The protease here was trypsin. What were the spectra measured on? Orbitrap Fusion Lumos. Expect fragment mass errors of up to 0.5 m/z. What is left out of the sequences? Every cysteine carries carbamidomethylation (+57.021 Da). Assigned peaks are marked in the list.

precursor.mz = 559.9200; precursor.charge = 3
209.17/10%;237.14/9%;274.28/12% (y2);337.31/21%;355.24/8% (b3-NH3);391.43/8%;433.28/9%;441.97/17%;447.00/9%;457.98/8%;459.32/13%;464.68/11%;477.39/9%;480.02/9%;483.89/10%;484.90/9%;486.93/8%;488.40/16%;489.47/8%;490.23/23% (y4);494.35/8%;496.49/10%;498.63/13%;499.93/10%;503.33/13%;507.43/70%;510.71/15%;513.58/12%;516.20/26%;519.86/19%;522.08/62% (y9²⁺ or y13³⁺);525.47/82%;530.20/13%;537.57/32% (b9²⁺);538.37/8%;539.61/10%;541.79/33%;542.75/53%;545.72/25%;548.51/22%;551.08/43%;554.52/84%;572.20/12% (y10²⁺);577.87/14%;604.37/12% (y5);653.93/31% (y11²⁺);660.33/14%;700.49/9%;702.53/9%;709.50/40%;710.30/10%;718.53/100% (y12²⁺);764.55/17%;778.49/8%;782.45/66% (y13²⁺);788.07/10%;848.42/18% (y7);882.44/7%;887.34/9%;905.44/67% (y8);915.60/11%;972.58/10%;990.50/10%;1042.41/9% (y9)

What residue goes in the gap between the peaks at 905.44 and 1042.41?
The spacing comes out at 136.97. That corresponds to histidine (H), residue mass 137.06.

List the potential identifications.
1. NKEYTHGEDNSEVR: 0.99

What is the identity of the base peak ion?
Assignment for m/z 718.53: y12²⁺, i.e. the last 12 residues (EYTHGEDNSEVR), charge 2+.

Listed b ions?
b9.